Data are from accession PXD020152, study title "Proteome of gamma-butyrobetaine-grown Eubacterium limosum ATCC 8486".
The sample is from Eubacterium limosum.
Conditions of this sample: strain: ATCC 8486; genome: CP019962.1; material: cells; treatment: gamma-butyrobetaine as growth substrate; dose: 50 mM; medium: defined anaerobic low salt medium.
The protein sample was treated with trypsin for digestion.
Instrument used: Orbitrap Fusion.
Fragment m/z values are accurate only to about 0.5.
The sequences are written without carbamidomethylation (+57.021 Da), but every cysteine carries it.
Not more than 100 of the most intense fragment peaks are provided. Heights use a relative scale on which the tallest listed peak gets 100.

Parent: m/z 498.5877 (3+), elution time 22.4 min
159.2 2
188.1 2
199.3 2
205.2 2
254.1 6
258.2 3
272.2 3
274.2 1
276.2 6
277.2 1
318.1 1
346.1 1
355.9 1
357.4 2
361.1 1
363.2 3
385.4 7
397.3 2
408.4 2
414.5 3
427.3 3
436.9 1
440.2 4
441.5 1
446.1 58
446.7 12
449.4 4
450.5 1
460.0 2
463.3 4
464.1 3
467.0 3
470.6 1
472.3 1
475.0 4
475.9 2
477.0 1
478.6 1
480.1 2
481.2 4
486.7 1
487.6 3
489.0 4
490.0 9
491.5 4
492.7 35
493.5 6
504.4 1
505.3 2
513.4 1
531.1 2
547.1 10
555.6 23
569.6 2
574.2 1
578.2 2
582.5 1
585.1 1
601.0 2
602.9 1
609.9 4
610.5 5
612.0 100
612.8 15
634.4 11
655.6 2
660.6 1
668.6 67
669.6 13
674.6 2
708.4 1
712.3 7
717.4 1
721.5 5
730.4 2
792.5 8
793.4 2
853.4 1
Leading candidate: ASIIQKPDSYDEK, probability 99%
Error: +0.2 ppm
Backbone bonds with an ion: 5 of 12
From protein: Pyridine nucleotide-disulfide oxidoreductase (B2M23_07650, A0AAC9QTB7)
Position in protein: 60-72
Taxon: Eubacterium limosum
Residues the ladder does not order: A1-S2, K6-D11, E12-K13
Interpreted peaks: 254.1: b3-18; 258.2: y2-18; 272.2: b3; 276.2: y2; 385.4: b4; 446.1: y11^3; 491.5: y8^2; 492.7: precursor-18^3; 547.1: y9-17^2; 555.6: y9^2; 609.9: b11^2; 612.0: y10^2; 668.6: y11^2